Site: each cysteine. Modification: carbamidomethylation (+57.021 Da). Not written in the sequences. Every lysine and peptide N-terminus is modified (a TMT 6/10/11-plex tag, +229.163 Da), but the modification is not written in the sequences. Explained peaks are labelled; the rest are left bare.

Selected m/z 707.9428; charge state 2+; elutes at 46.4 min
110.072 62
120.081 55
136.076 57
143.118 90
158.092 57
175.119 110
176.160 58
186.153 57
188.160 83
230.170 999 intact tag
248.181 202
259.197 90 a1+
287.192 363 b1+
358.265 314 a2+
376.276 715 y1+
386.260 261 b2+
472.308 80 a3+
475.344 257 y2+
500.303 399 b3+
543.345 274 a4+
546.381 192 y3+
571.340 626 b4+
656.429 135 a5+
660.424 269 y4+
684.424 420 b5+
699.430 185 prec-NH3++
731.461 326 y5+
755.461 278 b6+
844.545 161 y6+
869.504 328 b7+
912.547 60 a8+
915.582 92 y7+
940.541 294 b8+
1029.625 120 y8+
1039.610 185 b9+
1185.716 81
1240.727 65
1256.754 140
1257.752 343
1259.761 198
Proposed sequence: GVNALANAVK (very high, 99%)
Modifications: only the fixed ones
Precursor mass error: +0.1 ppm
Bond coverage: 9 of 9
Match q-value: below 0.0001
Species: Synechococcus sp.

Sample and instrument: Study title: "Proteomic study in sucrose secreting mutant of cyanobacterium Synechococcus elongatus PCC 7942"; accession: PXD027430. The analysed material came from Synechococcus elongatus PCC 7942 = FACHB-805. Experimental condition: strain: PCC 7942. Peptides were produced with trypsin as the protease. Spectrometer: Q Exactive HF.